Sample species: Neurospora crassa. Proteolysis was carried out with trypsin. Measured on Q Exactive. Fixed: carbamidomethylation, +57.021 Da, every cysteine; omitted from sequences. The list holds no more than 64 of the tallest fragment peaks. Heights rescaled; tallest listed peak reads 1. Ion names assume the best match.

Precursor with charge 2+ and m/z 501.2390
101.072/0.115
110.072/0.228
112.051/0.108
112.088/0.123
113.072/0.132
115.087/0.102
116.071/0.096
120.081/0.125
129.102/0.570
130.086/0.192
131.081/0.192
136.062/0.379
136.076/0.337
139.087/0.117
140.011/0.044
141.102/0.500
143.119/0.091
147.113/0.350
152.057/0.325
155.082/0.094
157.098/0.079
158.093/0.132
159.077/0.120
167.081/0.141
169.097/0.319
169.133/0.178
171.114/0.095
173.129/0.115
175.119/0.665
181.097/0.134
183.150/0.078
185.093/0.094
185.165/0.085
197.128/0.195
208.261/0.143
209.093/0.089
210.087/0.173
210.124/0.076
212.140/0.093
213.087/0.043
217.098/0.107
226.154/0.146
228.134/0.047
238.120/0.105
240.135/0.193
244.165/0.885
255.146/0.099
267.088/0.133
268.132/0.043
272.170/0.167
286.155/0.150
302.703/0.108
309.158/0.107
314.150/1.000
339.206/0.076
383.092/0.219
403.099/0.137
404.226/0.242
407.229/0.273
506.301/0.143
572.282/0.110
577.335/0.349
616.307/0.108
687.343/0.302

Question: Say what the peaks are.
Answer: {"147.113": "y1 +K", "244.165": "y2 +P", "407.229": "y3 +Y", "506.301": "y4 +V", "577.335": "y5 +A", "159.077": "b2 +AS", "129.102": "y1-H2O", "130.086": "y1-NH3", "226.154": "y2-H2O", "131.081": "a2", "136.076": "immonium Y"}

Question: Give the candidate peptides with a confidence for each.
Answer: ASS[+79.9663]VAVYPK (0.90); AS[+79.9663]SVAVYPK (0.05)

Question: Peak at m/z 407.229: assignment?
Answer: The ion y3 accounts for m/z 407.229: the last 3 residues (YPK), charge 1+.

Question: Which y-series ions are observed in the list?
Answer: y1, y2, y3, y4 and y5.

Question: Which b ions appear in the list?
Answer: b2.